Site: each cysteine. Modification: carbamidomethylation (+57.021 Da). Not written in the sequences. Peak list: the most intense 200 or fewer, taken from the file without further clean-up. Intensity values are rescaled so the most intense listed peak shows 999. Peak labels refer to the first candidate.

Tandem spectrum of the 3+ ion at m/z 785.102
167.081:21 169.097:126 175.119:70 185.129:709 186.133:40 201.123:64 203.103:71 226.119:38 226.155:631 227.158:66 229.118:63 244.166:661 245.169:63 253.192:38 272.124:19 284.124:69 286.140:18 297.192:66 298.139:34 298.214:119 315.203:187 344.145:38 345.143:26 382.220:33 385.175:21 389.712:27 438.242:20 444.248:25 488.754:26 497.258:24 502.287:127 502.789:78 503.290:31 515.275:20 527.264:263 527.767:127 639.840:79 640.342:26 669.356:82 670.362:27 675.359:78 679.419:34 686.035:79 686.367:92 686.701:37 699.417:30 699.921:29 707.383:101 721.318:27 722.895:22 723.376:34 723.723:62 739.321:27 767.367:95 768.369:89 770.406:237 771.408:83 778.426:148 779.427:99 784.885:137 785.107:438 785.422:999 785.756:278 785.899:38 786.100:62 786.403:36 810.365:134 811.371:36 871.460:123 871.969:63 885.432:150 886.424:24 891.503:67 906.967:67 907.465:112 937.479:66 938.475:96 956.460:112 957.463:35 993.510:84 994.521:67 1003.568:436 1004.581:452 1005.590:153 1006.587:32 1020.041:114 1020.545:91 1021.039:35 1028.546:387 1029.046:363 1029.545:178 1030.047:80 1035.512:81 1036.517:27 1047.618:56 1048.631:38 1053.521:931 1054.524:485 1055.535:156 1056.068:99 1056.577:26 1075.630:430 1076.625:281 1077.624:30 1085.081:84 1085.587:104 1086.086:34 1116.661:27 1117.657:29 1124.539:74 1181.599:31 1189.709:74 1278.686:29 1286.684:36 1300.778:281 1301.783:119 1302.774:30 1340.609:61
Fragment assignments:
int AP	169.10
b2	185.13
b2+i	186.13
int VE-CO	201.12
int PQ	226.12
y2-H2O	226.16
y2-H2O+i	227.16
int VE	229.12
y2	244.17
y2+i	245.17
int AEA	272.12
int PAD	284.12
y3-H2O	297.19
int EAP	298.14
b3	298.21
y3	315.20
int ADTG	345.14
int PQR	382.22
y4	444.25
y5	515.28
y11²⁺	527.26
y11²⁺+i	527.77
y13²⁺	639.84
y13²⁺+i	640.34
y7	669.36
y7+i	670.36
y14²⁺	675.36
b6	679.42
y20³⁺	686.04
y20³⁺+i	686.37
y20³⁺+2i	686.70
b13²⁺	699.42
b13²⁺+i	699.92
int PQRPVE	707.38
y21³⁺	723.72
y8	770.41
y8+i	771.41
y9	885.43
y18-NH3²⁺	907.47
y10-H2O	938.48
y10	956.46
y10+i	957.46
b9	1004.58
b9+i	1005.59
b9+2i	1006.59
b20²⁺	1020.04
b20²⁺+i	1020.55
b20²⁺+2i	1021.04
y20²⁺	1028.55
y20²⁺+i	1029.05
y20²⁺+2i	1029.55
y20²⁺+3i	1030.05
y11-H2O	1035.51
y11-H2O+i	1036.52
y11	1053.52
y11+i	1054.52
y11+2i	1055.54
b10	1075.63
b10+i	1076.63
b10+2i	1077.62
y21²⁺	1085.08
y21²⁺+i	1085.59
y21²⁺+2i	1086.09
y12	1181.60
y13	1278.69
b12	1300.78
b12+i	1301.78
Candidates:
- AIIPQRPVEAPKPADTGPAEAPK [0.99]
Modified residues: none | Backbone bonds with an ion: 15 of 22 | Species: Myxococcus xanthus | Precursor neutral mass: 2352.284 Da | Order not fixed by the main ion series: A1-I2, P4-R6, P7-E9, G17-P18, P22-K23

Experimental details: The sample comes from Myxococcus xanthus DK 1622. The sample: strain: DK1622 derivative. Proteins were subjected to digestion with trypsin. Instrument | Q Exactive.